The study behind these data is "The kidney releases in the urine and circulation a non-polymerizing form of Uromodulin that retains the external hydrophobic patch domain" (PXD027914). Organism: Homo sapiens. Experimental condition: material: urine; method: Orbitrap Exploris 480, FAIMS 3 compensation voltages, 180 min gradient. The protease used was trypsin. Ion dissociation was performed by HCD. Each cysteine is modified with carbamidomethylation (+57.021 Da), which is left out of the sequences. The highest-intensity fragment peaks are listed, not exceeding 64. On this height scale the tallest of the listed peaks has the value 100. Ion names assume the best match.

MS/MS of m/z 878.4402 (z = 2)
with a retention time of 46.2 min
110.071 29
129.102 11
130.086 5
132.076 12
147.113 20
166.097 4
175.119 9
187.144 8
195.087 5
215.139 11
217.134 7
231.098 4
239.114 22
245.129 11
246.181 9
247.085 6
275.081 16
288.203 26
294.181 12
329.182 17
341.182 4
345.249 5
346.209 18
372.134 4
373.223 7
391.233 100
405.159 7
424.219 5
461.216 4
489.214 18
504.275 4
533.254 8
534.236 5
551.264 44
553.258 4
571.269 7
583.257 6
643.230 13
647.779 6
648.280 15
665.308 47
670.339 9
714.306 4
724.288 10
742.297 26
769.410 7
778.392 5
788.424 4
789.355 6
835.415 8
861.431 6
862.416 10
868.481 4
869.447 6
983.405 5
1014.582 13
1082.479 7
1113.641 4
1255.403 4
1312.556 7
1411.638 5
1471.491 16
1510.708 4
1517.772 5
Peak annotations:
y1 +K 147.113
y2 +V 246.181
y3 +V 345.249
y10 1014.582
y11 +V 1113.641
y15 1517.772
b2 +HT 239.114
b6 643.230
b7 +V 742.297
b10 +PSG 983.405
b11 +V 1082.479
b13 +TE 1312.556
b14 +V 1411.638
b15 +V 1510.708
y1-H2O 129.102
y1-NH3 130.086
b7-H2O 724.288
b12-H2O(2+) 583.257
b13-H2O(2+) 647.779
a7 714.306
prec-H2O(2+) 869.447
internal-VPSG 341.182
internal-PSGVTE 571.269
imm(H) 110.071
Peptide: HTSDSDVPSGVTEVVVK
How sure: confident
Runners-up: -
Mods: none | Cleavages seen: 9 of 16 | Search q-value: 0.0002 | Protein: Clusterin (CLU, P10909) | Location: 392-408 | Neutral mass: 1754.866 Da | Cleavage: one end was not made by the enzyme